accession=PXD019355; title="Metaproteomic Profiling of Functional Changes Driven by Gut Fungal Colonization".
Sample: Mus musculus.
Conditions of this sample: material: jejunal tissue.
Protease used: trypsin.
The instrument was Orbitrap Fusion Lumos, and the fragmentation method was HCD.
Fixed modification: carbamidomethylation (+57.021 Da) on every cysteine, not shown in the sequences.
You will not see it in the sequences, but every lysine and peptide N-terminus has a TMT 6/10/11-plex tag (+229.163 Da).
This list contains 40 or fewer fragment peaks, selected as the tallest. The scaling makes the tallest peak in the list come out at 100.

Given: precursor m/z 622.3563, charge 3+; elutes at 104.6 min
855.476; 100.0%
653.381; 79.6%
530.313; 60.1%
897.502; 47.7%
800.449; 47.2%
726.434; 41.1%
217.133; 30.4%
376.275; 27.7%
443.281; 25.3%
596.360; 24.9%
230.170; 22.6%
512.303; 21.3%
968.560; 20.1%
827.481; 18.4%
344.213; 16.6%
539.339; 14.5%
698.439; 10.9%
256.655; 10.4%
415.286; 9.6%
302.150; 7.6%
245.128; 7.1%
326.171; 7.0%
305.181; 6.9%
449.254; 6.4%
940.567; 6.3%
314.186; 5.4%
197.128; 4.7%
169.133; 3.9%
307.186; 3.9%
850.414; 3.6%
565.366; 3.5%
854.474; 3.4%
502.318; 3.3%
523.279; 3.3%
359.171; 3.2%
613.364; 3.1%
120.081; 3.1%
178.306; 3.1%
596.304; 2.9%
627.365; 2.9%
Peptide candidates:
- NVSPVELPFGGYK - 0.99
Modifications: only the fixed ones
Molecular formula: C82[13C]8H139N17[15N]2O23
Calculated monoisotopic mass: 1864.0500 Da
Error: -1.6 ppm
Intensity explained: 93%
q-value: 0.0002
From protein: 4-trimethylaminobutyraldehyde dehydrogenase (Aldh9a1, Q9JLJ2)
Taxon: Mus musculus
Measured neutral mass: 1864.047 Da
Assignments:
b6: 855.48
y4: 653.38
b3: 530.31
y6: 897.50
y5: 800.45
b5: 726.43
internal PF-CO: 217.13
y1: 376.28
b2: 443.28
y3: 596.36
intact tag: 230.17
b3-H2O: 512.30
b7: 968.56
a6: 827.48
b1: 344.21
y2: 539.34
a5: 698.44
a2: 415.29
internal PFG: 302.15
internal PF: 245.13
internal PVE: 326.17
y6^2: 449.25
a7: 940.57
internal PV: 197.13
internal PV-CO: 169.13
a3: 502.32
internal PFGG: 359.17
immonium F: 120.08
b4: 627.37